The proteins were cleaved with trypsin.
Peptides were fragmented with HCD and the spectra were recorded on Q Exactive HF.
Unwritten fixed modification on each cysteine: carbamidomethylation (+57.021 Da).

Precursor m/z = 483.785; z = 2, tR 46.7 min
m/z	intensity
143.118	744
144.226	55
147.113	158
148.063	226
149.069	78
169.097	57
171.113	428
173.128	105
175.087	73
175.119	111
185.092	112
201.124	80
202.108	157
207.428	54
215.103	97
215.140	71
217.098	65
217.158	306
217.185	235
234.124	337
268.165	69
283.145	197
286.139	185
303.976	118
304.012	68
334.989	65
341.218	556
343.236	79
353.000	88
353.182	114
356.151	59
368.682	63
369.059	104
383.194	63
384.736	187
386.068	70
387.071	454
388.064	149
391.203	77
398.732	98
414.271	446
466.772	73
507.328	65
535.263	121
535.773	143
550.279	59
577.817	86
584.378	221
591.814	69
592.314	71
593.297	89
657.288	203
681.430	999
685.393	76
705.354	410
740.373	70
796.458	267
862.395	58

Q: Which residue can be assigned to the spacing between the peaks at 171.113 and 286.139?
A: Between the peaks lies a gap of 115.026, matching aspartate (D), for which the residue mass is 115.027.

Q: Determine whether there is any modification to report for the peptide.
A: Nope.

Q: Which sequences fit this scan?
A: AVDPGLPAVK
Confidence in the match: 99%
Not ruled out: none

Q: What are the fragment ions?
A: 147.113 is y1 | 414.271 is y4 | 584.378 is y6 | 681.430 is y7 | 341.218 is y7 2+ | 796.458 is y8 | 398.732 is y8 2+ | 171.113 is b2 | 286.139 is b3 | 383.194 is b4 | 143.118 is a2 | 169.097 is int PA | 215.103 is int VD | 268.165 is int PGL

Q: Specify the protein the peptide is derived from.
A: Cilia- and flagella-associated protein 53 (MBD1, A0AAA9SCN9), residues 555 to 564.

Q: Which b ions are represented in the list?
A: b2, b3 and b4.

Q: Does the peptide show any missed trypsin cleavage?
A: Count: 0.